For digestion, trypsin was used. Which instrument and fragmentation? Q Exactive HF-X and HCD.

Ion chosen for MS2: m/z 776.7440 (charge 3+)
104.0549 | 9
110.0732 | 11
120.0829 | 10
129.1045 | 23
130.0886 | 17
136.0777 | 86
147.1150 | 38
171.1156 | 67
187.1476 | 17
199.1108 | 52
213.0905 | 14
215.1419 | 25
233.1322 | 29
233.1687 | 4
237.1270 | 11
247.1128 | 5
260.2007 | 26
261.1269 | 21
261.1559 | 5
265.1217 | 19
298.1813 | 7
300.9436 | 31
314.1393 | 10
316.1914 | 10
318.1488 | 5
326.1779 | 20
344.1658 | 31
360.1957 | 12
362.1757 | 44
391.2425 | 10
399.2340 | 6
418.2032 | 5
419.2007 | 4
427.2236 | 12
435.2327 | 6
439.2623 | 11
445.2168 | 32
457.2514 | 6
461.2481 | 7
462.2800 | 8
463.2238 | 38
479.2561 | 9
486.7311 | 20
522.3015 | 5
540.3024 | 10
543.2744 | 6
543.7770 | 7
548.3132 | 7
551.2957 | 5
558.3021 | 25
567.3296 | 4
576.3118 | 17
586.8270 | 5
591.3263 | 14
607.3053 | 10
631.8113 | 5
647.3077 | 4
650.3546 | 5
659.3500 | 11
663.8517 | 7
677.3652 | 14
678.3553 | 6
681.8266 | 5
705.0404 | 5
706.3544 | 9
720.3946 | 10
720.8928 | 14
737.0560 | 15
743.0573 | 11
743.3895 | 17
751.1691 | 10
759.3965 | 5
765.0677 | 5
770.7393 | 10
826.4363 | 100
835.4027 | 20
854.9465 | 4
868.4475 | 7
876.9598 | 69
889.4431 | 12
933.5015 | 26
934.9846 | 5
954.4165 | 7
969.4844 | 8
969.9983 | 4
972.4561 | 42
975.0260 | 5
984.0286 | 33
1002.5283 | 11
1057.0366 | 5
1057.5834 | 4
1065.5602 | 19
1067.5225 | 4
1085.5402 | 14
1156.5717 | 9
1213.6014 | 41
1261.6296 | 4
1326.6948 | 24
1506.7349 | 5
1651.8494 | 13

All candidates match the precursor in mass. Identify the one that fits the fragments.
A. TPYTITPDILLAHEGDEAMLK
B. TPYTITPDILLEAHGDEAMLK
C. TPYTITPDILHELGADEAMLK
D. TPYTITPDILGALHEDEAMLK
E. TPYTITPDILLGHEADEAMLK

D fits best.

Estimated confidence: confident
Peaks accounted for:
imm. M	104.0549
imm. H	110.0732
y(1)-H2O	129.1045
y(1)-NH3	130.0886
imm. Y	136.0777
y(1)	147.1150
a(2)	171.1156
int(TI-CO)	187.1476
b(2)	199.1108
int(PD)	213.0905
int(TI)	215.1419
int(PY-CO)	233.1322
int(YT-CO)	237.1270
int(YT-H2O)	247.1128
y(2)	260.2007
int(PY)	261.1269
int(YT)	265.1217
int(TIT-H2O)	298.1813
int(TPD)	314.1393
int(TIT)	316.1914
int(PDI)	326.1779
b(3)-H2O	344.1658
b(3)	362.1757
y(3)	391.2425
y(7)²⁺	418.2032
int(ITPD)	427.2236
a(4)	435.2327
int(PDIL)	439.2623
b(4)-H2O	445.2168
y(4)	462.2800
b(4)	463.2238
int(YTIT)	479.2561
y(8)²⁺	486.7311
y(9)²⁺	543.2744
y(9)²⁺ iso1	543.7770
a(5)	548.3132
b(5)-H2O	558.3021
b(5)	576.3118
y(5)	591.3263
y(11)²⁺	607.3053
b(6)-H2O	659.3500
y(12)²⁺	663.8517
b(6)	677.3652
y(6)	706.3544
y(13)²⁺	720.3946
y(13)²⁺ iso1	720.8928
y(20)³⁺	743.0573
y(20)³⁺ iso1	743.3895
p-H2O³⁺	770.7393
y(15)²⁺	826.4363
y(7)	835.4027
y(16)-NH3²⁺	868.4475
y(16)²⁺	876.9598
b(8)	889.4431
y(17)²⁺	933.5015
b(18)²⁺	969.4844
y(8)	972.4561
y(18)-H2O²⁺	975.0260
y(18)²⁺	984.0286
b(9)	1002.5283
y(19)-NH3²⁺	1057.0366
y(19)²⁺	1065.5602
y(9)-H2O	1067.5225
y(9)	1085.5402
y(10)	1156.5717
y(11)	1213.6014
y(12)	1326.6948
y(15)	1651.8494